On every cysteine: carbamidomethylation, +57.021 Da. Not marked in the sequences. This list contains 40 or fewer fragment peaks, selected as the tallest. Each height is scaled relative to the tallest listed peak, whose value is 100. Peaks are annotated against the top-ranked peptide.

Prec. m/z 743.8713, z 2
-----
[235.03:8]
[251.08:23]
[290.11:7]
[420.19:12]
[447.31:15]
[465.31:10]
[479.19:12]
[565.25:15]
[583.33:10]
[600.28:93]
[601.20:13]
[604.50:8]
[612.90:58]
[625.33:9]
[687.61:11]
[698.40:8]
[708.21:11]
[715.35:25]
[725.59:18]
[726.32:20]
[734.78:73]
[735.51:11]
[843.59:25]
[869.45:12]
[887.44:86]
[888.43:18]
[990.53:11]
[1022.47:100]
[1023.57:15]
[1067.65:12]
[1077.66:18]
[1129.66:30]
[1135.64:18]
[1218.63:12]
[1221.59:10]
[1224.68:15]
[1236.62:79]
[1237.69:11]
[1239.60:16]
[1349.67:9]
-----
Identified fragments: {"600.28": "y6", "715.35": "y7", "843.59": "y8", "990.53": "y9", "1077.66": "y10", "1224.68": "y11", "612.90": "y11++", "887.44": "b7", "583.33": "y6-NH3", "698.40": "y7-NH3", "479.19": "b4-H2O", "869.45": "b7-H2O", "235.03": "a2", "734.78": "parent-H2O++", "601.20": "y6 iso1", "888.43": "b7 iso1"}
Ranking:
- YVFSFKDPNANGK - confident, 99%
Modifications: none | Chemical formula: C69H99N17O20 | Error: +1.9 ppm | Cleavages seen: 6 of 12 | Protein: Uncharacterized lipoprotein SAV2368 (SAV2368, Q99RQ9) | Species: Staphylococcus aureus | Neutral mass: 1485.728 Da | Order not shown by the fragments: Y1-V2, P8-K13

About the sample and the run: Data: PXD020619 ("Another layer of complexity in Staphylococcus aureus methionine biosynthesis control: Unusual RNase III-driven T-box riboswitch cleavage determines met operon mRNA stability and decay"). The sample derives from Staphylococcus aureus subsp. aureus str. Newman. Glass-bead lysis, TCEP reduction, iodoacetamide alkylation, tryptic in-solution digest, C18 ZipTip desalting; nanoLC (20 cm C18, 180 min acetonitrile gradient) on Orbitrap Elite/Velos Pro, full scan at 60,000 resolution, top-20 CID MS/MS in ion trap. The digestion used trypsin. Note that fragmentation was by CID. Fragments were measured at unit resolution, so match them within 0.5 m/z.